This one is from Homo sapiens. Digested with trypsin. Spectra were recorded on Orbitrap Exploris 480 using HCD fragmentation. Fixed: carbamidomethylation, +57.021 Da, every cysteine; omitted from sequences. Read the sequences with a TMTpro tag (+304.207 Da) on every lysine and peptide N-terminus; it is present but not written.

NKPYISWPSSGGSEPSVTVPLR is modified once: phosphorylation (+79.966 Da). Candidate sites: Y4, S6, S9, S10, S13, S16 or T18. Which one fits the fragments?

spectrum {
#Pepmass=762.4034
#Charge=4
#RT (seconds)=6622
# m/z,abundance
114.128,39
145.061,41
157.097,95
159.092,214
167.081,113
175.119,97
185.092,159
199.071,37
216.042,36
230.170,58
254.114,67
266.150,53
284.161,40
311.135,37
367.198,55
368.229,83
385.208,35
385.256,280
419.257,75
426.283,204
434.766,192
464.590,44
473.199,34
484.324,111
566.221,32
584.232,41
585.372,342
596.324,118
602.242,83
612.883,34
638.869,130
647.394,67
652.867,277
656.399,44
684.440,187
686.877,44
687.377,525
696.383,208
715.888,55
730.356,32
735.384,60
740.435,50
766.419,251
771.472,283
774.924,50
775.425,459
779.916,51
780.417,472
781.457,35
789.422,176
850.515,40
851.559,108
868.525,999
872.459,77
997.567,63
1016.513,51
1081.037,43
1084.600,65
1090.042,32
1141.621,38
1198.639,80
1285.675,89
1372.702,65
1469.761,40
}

Modified at Y4: NKPY(+79.97)ISWPSSGGSEPSVTVPLR. A modification at Y4 accounts for b4 2+ at 596.324 and b5 2+ at 652.867, whereas one at S6 does not. Compatible with b5 2+ at 652.867, b6 2+ at 696.383 and b7 2+ at 789.422: Y4. Not compatible: S9. The site that agrees with b5 2+ at 652.867, b6 2+ at 696.383 and b7 2+ at 789.422 is Y4 and not S10.

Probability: 0.95
Matched peaks:
| m/z | ion |
|---|---|
| 868.53 | y8 |
| 687.38 | b6-H2O 2+ |
| 780.42 | b7-H2O 2+ |
| 585.37 | y5 |
| 771.47 | y7 |
| 385.26 | y3 |
| 652.87 | b5 2+ |
| 159.09 | Imm-W |
| 696.38 | b6 2+ |
| 426.28 | b2 2+ |
| 434.77 | y8 2+ |
| 684.44 | y6 |
| 789.42 | b7 2+ |
| 185.09 | int PS |
| 596.32 | b4 2+ |
| 167.08 | int PS-H2O |
| 484.32 | y4 |
| 851.56 | b2 |
| 175.12 | y1 |
| 157.10 | int PS-CO |
| 1285.68 | y13 |
| 368.23 | y3-NH3 |
| 1198.64 | y12 |
| 872.46 | b9-H2O 2+ |
| 419.26 | b1 |
| 1084.60 | y10 |
| 1372.70 | y14 |
| 997.57 | y9 |
| 735.38 | y15 2+ |
| 266.15 | int PSV-H2O |
| 1016.51 | b13-H2O 2+ |
| 1081.04 | b14-H2O 2+ |
| 145.06 | int SG |
| 284.16 | int PSV |
| 850.52 | y8-H2O |
| 1469.76 | y15 |
| 1141.62 | y11 |
| 216.04 | Imm-Y(ph) |
| 385.21 | int PSVT |
| 473.20 | int PSSGGS |
| 1090.04 | b14 2+ |